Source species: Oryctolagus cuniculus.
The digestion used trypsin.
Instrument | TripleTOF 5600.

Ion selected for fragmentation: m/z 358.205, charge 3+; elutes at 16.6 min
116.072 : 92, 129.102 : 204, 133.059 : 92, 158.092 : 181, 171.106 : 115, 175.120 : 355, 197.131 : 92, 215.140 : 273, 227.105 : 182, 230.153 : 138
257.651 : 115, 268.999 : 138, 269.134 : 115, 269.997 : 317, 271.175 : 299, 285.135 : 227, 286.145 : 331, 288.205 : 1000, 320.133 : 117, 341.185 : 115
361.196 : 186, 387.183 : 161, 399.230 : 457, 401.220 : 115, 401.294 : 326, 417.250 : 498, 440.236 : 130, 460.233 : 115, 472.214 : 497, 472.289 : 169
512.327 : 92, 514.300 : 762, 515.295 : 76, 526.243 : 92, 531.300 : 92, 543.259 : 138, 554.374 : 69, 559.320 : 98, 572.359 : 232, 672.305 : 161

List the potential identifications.
TKELSPELR (very strong)

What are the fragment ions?
288.21 is y2, 514.30 is y4, 417.25 is y3, 399.23 is y3-H2O, 175.12 is y1, 271.18 is y2-NH3, 227.11 is PE internal, 158.09 is y1-NH3, 230.15 is b2, 257.65 is y4++, 341.19 is b3-H2O, 559.32 is b5

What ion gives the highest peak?
m/z 288.205 represents y2, namely the last 2 residues (LR), charge 1+.